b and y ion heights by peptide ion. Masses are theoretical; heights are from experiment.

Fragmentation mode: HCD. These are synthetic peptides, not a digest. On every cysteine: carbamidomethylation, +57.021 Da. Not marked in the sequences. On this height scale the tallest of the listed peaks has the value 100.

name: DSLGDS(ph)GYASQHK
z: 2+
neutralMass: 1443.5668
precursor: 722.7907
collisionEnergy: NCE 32
m_z: [1129.431, 1072.410, 957.383, 946.319, 790.384, 733.363, 621.761, 570.299, 565.219, 536.708, 499.262, 479.195, 412.230, 373.172, 316.150, 284.172, 203.066, 147.113]
abundance: [50, 9, 29, 4, 70, 28, 25, 100, 30, 3, 67, 9, 14, 16, 8, 65, 49, 29]
label: ["y10", "y9", "y8", "b9", "y7", "y6", "y11^2+", "y5", "y10^2+", "y9^2+", "y4", "y8^2+", "y3", "b4", "b3", "y2", "b2", "y1"]

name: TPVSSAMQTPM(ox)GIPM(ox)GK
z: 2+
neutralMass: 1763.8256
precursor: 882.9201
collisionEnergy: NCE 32
m_z: [1467.664, 1380.632, 1317.618, 1293.600, 1222.563, 1204.534, 1091.522, 963.464, 903.424, 862.416, 832.396, 802.376, 674.318, 618.328, 543.277, 472.240, 448.222, 385.208, 351.170, 298.176, 204.134, 199.108, 147.113]
abundance: [4, 5, 10, 2, 6, 2, 5, 10, 10, 17, 2, 10, 5, 5, 8, 1, 100, 11, 5, 12, 6, 11, 2]
label: ["y14", "y13", "b13", "y12", "y11", "b12", "y10", "y9", "b9", "y8", "y16^2+", "b8", "b7", "y6", "b6", "b5", "y4", "b4", "y3", "b3", "y2", "b2", "y1"]

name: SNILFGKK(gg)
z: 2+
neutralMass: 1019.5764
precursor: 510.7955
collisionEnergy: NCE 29
m_z: [819.509, 760.435, 706.425, 593.341, 575.319, 446.272, 428.250, 389.251, 315.166, 261.156, 202.082]
abundance: [16, 2, 65, 75, 3, 39, 6, 12, 40, 16, 100]
label: ["y6", "b7", "y5", "y4", "b5", "y3", "b4", "y2", "b3", "y1", "b2"]

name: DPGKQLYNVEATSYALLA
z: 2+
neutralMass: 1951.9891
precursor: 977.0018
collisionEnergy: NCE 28
m_z: [1637.781, 1403.680, 1316.648, 1215.600, 1144.563, 1015.521, 932.478, 919.488, 916.452, 875.936, 819.394, 802.409, 783.875, 702.344, 658.828, 639.346, 608.304, 572.785, 526.262, 508.264, 398.203, 316.223, 203.139]
abundance: [9, 8, 14, 15, 17, 29, 22, 5, 12, 45, 100, 24, 20, 14, 13, 19, 19, 8, 6, 4, 8, 8, 19]
label: ["b15", "b13", "b12", "b11", "b10", "b9", "b17^2+", "y17^2+", "b8", "b16^2+", "b15^2+", "b7", "b14^2+", "b13^2+", "b12^2+", "b6", "b11^2+", "b10^2+", "b5", "b9^2+", "b4", "y3", "y2"]